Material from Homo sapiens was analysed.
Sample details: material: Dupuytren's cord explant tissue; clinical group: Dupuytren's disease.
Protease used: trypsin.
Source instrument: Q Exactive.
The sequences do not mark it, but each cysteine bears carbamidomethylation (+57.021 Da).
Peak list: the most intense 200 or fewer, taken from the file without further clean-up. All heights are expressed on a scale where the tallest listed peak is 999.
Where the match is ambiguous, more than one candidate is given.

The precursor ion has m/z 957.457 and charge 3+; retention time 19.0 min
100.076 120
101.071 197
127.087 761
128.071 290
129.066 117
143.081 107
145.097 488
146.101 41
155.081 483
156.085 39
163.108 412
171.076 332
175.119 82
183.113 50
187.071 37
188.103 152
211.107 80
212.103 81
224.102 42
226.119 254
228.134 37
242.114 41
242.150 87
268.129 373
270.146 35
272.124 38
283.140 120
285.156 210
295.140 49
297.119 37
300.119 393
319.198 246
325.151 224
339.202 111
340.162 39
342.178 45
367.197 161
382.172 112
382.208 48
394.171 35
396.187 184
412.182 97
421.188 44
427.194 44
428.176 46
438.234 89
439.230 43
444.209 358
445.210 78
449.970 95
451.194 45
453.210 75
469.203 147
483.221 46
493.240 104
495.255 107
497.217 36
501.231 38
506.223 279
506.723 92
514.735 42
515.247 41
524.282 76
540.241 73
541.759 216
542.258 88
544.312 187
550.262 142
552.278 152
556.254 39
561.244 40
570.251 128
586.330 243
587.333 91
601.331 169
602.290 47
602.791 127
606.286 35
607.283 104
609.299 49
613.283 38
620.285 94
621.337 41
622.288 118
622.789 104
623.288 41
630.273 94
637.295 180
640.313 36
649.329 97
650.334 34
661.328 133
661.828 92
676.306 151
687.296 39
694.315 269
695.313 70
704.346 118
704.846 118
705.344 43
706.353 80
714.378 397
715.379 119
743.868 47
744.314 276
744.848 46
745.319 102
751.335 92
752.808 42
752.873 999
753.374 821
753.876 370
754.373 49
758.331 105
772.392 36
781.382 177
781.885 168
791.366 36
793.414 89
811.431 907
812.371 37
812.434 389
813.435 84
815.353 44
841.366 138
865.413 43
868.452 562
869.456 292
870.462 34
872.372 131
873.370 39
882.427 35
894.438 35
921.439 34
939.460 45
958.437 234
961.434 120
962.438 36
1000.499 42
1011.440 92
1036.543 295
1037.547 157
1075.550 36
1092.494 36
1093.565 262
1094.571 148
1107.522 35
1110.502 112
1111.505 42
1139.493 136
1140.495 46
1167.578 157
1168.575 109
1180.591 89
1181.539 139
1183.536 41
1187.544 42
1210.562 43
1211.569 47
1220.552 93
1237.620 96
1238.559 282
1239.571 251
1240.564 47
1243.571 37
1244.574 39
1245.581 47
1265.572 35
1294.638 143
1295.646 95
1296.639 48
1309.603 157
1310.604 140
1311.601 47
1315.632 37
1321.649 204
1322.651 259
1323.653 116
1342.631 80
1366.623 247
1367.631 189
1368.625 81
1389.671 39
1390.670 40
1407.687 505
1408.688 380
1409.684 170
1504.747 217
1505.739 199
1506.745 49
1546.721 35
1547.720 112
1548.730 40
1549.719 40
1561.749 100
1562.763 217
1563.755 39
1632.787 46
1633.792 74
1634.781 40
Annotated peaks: no ion series assigned
Ranked matches: unidentified
Observed mass: 2869.349 Da